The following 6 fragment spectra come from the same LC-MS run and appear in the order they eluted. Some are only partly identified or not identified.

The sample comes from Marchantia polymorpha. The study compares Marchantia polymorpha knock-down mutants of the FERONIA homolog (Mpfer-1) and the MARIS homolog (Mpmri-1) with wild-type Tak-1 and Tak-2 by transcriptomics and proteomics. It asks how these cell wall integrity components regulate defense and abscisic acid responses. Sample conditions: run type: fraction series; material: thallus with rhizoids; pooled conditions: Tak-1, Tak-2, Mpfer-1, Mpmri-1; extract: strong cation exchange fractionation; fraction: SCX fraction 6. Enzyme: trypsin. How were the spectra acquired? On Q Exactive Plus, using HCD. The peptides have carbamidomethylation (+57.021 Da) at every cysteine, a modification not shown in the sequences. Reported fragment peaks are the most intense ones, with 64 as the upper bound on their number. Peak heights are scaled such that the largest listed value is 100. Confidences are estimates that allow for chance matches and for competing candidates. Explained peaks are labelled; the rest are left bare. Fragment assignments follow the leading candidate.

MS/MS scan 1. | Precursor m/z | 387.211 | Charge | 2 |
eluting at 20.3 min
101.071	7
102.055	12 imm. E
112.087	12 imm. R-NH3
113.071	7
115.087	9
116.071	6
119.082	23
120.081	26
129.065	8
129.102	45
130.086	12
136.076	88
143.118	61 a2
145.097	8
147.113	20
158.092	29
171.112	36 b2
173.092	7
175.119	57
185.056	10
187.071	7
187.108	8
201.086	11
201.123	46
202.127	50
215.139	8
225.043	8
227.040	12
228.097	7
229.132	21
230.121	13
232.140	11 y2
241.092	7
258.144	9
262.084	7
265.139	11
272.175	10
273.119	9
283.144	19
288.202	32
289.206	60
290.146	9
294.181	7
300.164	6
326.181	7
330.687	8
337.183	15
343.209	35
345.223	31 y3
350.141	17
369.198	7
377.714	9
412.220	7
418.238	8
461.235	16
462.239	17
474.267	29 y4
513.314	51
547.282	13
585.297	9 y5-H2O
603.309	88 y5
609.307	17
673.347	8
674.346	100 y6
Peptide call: VAEELRG (0.75); alternatively AVEEVAR (0.10)
Another sequence also explains some of the peaks.
Neutral mass: 772.407 Da

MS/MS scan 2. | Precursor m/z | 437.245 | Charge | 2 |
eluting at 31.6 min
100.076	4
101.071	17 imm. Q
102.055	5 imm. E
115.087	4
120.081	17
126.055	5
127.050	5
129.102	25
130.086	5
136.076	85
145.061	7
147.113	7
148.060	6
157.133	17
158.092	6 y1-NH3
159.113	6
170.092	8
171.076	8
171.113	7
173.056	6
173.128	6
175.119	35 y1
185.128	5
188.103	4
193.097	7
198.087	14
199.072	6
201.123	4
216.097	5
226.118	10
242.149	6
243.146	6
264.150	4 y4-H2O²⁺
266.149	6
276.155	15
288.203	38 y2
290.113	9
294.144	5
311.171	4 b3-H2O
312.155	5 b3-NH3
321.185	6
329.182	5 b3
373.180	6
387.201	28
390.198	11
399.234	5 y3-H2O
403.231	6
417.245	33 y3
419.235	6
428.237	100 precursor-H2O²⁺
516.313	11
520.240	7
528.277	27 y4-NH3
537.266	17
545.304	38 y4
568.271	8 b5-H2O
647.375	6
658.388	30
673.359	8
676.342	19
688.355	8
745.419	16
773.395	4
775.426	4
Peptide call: KEAQELR (0.45); alternatively LAGSGAELR (0.10)
Another sequence also explains some of the peaks.
Neutral mass: 872.475 Da

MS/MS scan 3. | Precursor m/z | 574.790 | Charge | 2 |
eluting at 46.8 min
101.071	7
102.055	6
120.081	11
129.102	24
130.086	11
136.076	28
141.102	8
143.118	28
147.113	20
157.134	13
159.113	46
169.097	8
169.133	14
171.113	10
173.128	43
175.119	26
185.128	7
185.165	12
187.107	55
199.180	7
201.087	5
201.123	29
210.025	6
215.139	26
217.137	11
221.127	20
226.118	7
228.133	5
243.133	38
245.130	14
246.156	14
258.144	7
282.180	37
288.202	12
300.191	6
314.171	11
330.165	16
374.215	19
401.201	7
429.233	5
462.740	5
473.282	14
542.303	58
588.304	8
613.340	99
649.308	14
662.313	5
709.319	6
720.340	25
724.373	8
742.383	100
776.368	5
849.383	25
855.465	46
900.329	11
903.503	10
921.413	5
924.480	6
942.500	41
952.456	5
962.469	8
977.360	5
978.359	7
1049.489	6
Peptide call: no reliable match
Neutral mass: 1147.565 Da

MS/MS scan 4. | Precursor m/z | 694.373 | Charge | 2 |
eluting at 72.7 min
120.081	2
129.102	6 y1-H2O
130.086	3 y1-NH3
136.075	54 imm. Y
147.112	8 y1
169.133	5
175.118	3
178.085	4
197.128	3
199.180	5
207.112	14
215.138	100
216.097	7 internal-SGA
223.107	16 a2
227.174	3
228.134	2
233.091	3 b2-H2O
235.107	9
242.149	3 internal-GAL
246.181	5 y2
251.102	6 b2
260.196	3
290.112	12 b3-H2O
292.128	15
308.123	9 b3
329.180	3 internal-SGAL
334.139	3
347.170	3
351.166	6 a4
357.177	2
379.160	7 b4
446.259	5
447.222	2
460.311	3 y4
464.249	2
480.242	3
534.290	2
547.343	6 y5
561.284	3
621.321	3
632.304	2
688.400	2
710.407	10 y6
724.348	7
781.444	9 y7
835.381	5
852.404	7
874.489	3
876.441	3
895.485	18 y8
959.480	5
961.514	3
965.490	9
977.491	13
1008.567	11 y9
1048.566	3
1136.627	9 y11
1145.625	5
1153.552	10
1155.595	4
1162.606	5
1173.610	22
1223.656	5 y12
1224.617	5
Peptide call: YSGALNAYSTIVK picked at isotope +1 (0.90)
Mods: none | Backbone bonds with an ion: 11 of 12 | Neutral mass: 1386.731 Da (M+1 peak)
Probably mixed in: YAGMLQYDGELK, 2+, precursor 694.33. Ions: 235.107 b2, 260.196 y2, 292.128 b3, 446.259 y4, 561.284 y5, 724.348 y6, 852.404 y7, 965.490 y8, 1153.552 y10

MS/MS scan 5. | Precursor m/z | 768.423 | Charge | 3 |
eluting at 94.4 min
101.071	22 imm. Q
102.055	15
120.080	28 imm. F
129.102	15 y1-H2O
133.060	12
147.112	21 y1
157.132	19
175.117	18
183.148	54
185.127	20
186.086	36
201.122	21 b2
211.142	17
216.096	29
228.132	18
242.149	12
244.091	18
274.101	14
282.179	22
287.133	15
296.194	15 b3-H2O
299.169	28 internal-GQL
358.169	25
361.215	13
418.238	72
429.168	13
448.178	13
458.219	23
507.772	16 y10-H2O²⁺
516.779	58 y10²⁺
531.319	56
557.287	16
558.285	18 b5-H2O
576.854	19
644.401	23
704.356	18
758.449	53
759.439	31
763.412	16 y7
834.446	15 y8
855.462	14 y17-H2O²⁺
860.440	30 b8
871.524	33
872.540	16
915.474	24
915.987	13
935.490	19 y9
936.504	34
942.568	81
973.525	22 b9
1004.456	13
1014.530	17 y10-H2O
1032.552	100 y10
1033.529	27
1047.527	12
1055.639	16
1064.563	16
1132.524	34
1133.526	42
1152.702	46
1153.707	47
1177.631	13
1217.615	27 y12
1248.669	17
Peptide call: VTIFDVGQLIGQPTATTVTVDK (0.90)
Mods: none | Backbone bonds with an ion: 9 of 21 | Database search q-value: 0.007 | Protein: Auxin transport protein BIG (AXG93_4324s1370, A0A176VZX8) | Neutral mass: 2302.247 Da

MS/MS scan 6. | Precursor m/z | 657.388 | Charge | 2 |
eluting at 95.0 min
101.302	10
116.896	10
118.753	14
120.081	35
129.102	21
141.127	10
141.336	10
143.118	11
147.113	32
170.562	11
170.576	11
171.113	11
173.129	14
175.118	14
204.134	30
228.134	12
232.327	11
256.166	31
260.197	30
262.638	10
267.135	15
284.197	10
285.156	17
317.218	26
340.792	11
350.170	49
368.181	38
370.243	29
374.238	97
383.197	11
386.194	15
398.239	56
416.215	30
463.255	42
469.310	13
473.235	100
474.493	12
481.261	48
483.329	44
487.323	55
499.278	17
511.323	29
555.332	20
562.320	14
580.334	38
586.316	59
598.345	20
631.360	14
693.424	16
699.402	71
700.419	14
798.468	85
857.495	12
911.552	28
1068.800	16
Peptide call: unidentified
Neutral mass: 1312.761 Da